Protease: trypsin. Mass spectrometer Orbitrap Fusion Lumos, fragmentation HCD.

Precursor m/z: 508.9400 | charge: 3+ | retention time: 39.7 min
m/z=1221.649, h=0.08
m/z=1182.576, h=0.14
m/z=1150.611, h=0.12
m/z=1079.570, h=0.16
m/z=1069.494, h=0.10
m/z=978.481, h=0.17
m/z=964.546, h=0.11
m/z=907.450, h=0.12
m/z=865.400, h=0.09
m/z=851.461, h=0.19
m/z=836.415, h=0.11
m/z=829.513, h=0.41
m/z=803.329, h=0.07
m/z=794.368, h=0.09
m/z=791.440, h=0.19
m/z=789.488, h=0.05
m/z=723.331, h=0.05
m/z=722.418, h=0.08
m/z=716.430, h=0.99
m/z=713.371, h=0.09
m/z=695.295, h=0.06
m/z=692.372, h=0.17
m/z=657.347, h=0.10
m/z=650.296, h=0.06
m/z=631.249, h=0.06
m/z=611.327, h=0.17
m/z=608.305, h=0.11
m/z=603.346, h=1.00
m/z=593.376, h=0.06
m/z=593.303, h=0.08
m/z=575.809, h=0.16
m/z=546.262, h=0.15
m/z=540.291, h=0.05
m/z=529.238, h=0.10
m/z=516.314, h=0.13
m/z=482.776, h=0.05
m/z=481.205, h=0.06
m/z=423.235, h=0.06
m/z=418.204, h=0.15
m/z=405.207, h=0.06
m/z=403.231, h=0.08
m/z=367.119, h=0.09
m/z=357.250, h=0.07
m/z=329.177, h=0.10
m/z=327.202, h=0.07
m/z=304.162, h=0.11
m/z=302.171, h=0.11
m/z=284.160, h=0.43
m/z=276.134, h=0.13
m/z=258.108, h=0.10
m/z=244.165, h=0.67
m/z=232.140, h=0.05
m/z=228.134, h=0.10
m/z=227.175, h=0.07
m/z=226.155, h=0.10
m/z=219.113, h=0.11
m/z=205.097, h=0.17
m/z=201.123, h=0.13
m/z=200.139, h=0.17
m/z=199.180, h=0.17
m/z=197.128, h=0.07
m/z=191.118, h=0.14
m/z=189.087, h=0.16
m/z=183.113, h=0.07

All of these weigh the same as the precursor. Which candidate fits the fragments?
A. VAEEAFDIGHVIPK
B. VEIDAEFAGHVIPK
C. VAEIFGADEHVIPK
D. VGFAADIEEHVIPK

Answer: D
Match counts for b and y ions: 5 for A, 5 for B, 6 for C and 16 for D.

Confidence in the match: secure, 99%
Assigned peaks: 226.155 is y(2)-H2O, 244.165 is y(2), 258.108 is internal AAD, 276.134 is internal GFA, 304.162 is b(3), 357.250 is y(3), 482.776 is y(8)++, 540.291 is y(9)++, 575.809 is y(10)++, 593.376 is y(5), 611.327 is y(11)++, 713.371 is y(13)++, 722.418 is y(6), 851.461 is y(7), 964.546 is y(8), 1069.494 is b(10), 1079.570 is y(9), 1150.611 is y(10), 1221.649 is y(11)